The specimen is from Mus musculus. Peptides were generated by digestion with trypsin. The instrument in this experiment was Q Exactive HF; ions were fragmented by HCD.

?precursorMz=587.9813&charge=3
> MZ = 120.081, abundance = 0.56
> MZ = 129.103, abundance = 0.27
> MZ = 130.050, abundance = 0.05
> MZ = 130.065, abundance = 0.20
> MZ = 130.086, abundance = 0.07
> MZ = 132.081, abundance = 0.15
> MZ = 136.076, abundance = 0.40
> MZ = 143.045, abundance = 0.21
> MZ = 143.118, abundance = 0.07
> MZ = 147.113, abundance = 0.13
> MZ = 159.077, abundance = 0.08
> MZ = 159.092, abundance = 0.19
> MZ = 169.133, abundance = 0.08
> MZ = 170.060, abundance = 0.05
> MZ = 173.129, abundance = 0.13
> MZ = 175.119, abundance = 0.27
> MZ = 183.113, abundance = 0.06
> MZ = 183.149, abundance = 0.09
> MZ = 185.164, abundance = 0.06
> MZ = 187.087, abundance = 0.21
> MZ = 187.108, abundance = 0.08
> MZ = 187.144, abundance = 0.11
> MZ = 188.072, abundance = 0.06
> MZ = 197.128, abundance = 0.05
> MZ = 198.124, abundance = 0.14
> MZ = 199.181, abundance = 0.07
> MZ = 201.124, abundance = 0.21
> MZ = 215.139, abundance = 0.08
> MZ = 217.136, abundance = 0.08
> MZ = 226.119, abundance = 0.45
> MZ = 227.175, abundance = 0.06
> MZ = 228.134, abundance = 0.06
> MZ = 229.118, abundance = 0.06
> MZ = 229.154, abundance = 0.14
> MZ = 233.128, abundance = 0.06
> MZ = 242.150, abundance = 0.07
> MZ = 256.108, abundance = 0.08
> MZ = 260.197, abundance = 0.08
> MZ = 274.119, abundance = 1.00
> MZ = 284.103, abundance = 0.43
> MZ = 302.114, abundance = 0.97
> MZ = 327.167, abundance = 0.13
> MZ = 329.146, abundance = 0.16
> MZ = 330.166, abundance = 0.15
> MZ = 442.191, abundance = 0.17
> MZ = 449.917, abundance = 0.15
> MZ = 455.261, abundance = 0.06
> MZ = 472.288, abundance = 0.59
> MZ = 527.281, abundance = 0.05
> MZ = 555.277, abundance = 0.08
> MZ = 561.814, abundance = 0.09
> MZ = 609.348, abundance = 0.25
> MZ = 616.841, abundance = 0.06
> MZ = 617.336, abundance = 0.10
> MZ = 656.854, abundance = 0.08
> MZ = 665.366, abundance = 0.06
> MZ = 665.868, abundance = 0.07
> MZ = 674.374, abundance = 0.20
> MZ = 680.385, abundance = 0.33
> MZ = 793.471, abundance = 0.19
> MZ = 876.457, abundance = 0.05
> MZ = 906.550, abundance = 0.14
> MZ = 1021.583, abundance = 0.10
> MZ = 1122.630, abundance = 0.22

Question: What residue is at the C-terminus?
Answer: That is arginine (R).

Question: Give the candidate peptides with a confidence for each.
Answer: DWLPQTDLLAHPSIR, probability 0.99

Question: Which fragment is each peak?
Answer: Imm-W 159.09 | internal SI-CO 173.13 | y1 175.12 | internal SI-H2O 183.11 | internal PQ-CO 198.12 | internal LL-CO 199.18 | internal SI 201.12 | internal PQ 226.12 | internal LL 227.18 | y4-NH3++ 228.13 | internal DL 229.12 | a2 274.12 | b2-H2O 284.10 | b2 302.11 | internal PQT 327.17 | internal TDL 330.17 | internal PQTD 442.19 | y12+++ 449.92 | y4-NH3 455.26 | y4 472.29 | internal PQTDL 555.28 | y10++ 561.81 | y5 609.35 | y11-H2O++ 616.84 | y11-NH3++ 617.34 | y12-H2O++ 665.37 | y12-H2O++ isotope 665.87 | y12++ 674.37 | y6 680.39 | y7 793.47 | y8 906.55 | y9 1021.58 | y10 1122.63